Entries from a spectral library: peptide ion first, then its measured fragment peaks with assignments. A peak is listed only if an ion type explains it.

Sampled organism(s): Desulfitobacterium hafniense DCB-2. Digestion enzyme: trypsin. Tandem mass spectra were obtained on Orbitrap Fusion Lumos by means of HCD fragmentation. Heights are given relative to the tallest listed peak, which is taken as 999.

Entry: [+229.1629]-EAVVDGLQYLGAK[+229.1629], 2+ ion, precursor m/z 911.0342
230.171 -> I=999 (whole tag)
331.220 -> I=135 (a1)
359.214 -> I=404 (b1)
376.278 -> I=453 (y1)
402.257 -> I=113 (a2)
430.252 -> I=569 (b2)
447.315 -> I=135 (y2)
501.326 -> I=104 (a3)
504.337 -> I=444 (y3)
529.321 -> I=433 (b3)
617.422 -> I=204 (y4)
628.389 -> I=159 (b4)
743.417 -> I=519 (b5)
780.486 -> I=233 (y5)
800.438 -> I=308 (b6)
908.542 -> I=85 (y6)
913.525 -> I=298 (b7)
1013.590 -> I=134 (a8)
1041.581 -> I=370 (b8)
1078.650 -> I=308 (y8)
1193.679 -> I=142 (y9)
1204.645 -> I=145 (b9)
1292.746 -> I=144 (y10)
1317.719 -> I=107 (b10)
1374.758 -> I=79 (b11)
Est. probability: 0.99

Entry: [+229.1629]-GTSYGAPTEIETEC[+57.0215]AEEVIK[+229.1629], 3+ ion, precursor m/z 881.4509
102.055 -> I=35 (imm(E))
133.043 -> I=46 (imm(C(cam)))
171.113 -> I=52 (internal PT-CO)
181.098 -> I=125 (internal PT-H2O)
199.108 -> I=40 (internal PT)
201.088 -> I=46 (internal AE)
204.081 -> I=42 (internal C[+57.0215]A-CO)
213.088 -> I=62 (internal TE-H2O)
230.171 -> I=326 (whole tag)
231.098 -> I=61 (internal TE)
232.076 -> I=56 (internal C[+57.0215]A)
243.134 -> I=39 (internal EI)
259.093 -> I=39 (internal EE)
310.141 -> I=160 (internal PTE-H2O)
328.151 -> I=130 (internal PTE)
361.119 -> I=65 (internal EC[+57.0215]A)
376.277 -> I=580 (y1)
388.241 -> I=39 (b2)
475.273 -> I=96 (b3)
489.362 -> I=475 (y2)
490.162 -> I=34 (internal EC[+57.0215]AE)
588.430 -> I=179 (y3)
610.342 -> I=46 (a4)
638.337 -> I=131 (b4)
695.359 -> I=389 (b5)
699.461 -> I=36 (y4-H2O)
717.473 -> I=140 (y4)
738.401 -> I=264 (a6)
766.396 -> I=999 (b6)
846.516 -> I=128 (y5)
917.553 -> I=100 (y6)
946.486 -> I=48 (b8-H2O)
964.497 -> I=109 (b8)
1065.544 -> I=93 (a9)
1075.529 -> I=41 (b9-H2O)
1077.585 -> I=69 (y7)
1093.539 -> I=443 (b9)
1206.624 -> I=136 (b10)
1307.672 -> I=39 (y9)
1335.666 -> I=88 (b11)
Est. probability: 0.99

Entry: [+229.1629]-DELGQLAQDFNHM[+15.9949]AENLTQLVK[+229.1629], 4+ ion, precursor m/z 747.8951
101.071 -> I=58 (imm(Q))
110.072 -> I=221 (imm(H))
120.081 -> I=125 (imm(F))
186.088 -> I=74 (internal GQ)
230.114 -> I=127 (internal TQ)
230.171 -> I=362 (whole tag)
376.277 -> I=999 (y1)
474.241 -> I=241 (b2)
475.346 -> I=921 (y2)
514.321 -> I=246 (y7-NH3 2+)
587.326 -> I=243 (b3)
588.430 -> I=489 (y3)
644.348 -> I=227 (b4)
699.462 -> I=118 (y4-NH3)
716.489 -> I=196 (y4)
744.411 -> I=135 (a5)
772.406 -> I=764 (b5)
799.395 -> I=142 (b12 2+)
817.537 -> I=109 (y5)
872.913 -> I=109 (b13 2+)
885.492 -> I=279 (b6)
908.434 -> I=99 (b14 2+)
956.528 -> I=219 (b7)
1029.976 -> I=170 (b16 2+)
1084.586 -> I=102 (b8)
1199.615 -> I=145 (b9)
1460.723 -> I=122 (b11)
Est. probability: 0.99

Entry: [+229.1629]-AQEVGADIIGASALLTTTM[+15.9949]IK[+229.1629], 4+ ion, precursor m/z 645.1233
101.071 -> I=21 (imm(Q))
171.114 -> I=33 (internal IG)
198.088 -> I=41 (internal GAS-H2O)
199.181 -> I=28 (internal II-CO)
216.099 -> I=37 (internal GAS)
227.176 -> I=20 (internal II)
230.171 -> I=111 (whole tag)
244.094 -> I=77 (internal GAD)
254.151 -> I=34 (internal SAL-H2O)
272.162 -> I=43 (internal SAL)
273.213 -> I=23 (a1)
287.136 -> I=58 (internal GASA)
301.209 -> I=35 (b1)
343.163 -> I=31 (internal VGAD)
376.278 -> I=282 (y1)
429.268 -> I=69 (b2)
489.362 -> I=186 (y2)
530.317 -> I=52 (a3)
558.311 -> I=311 (b3)
572.400 -> I=84 (y3-CH4SO)
636.398 -> I=78 (y3)
657.380 -> I=225 (b4)
673.448 -> I=108 (y4-CH4SO)
714.401 -> I=166 (b5)
737.446 -> I=78 (y4)
774.496 -> I=106 (y5-CH4SO)
785.439 -> I=60 (b6)
838.494 -> I=82 (y5)
875.543 -> I=182 (y6-CH4SO)
900.466 -> I=999 (b7)
939.542 -> I=146 (y6)
988.629 -> I=86 (y7-CH4SO)
1013.550 -> I=249 (b8)
1034.615 -> I=23 (y7-H2O)
1052.625 -> I=61 (y7)
Est. probability: 0.99